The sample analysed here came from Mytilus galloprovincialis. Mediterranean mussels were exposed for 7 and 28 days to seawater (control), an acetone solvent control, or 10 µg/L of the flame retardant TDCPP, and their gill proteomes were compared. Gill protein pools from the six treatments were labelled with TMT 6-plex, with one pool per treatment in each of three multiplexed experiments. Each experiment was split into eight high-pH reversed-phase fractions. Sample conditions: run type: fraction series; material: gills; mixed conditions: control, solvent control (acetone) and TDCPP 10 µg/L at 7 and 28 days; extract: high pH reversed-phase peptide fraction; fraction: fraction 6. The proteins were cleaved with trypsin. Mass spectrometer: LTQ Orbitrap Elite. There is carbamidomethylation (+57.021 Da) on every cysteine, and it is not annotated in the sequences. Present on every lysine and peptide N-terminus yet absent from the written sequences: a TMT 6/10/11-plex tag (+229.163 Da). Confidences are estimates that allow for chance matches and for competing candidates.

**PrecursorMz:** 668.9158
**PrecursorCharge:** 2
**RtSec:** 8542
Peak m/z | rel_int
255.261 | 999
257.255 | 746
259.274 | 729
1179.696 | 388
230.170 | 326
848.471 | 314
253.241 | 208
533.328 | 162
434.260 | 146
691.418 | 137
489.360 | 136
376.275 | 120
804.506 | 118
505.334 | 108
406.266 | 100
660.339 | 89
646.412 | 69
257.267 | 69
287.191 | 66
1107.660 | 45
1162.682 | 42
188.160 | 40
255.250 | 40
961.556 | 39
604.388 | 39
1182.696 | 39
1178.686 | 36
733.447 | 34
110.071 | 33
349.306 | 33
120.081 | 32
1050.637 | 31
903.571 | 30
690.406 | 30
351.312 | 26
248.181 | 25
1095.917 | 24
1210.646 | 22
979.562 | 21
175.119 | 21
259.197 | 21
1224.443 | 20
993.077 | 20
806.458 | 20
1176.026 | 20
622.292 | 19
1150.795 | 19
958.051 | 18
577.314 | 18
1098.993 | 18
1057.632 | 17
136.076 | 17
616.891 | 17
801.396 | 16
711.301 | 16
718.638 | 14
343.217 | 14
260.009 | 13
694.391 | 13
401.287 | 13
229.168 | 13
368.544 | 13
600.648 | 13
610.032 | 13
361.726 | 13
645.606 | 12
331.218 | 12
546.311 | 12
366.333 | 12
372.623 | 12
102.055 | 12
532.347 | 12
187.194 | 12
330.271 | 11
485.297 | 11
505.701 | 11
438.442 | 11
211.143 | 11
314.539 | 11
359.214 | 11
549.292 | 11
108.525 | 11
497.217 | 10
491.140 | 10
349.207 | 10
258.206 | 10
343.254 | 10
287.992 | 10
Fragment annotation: 376.28 y1 | 489.36 y2 | 604.39 y3 | 691.42 y4 | 804.51 y5 | 903.57 y6 | 1050.64 y7 | 287.19 b1 | 434.26 b2 | 533.33 b3 | 646.41 b4 | 733.45 b5 | 848.47 b6 | 961.56 b7 | 259.20 a1 | 406.27 a2 | 505.33 a3 | 120.08 imm. F | 230.17 cleaved tag
Interpretation: GFVLSDIK - almost certain
Modified residues: only the fixed ones
Chemical formula: C57[13C]8H107N11[15N]2O16
Intensity explained: 32%
Backbone bonds with an ion: 7 of 7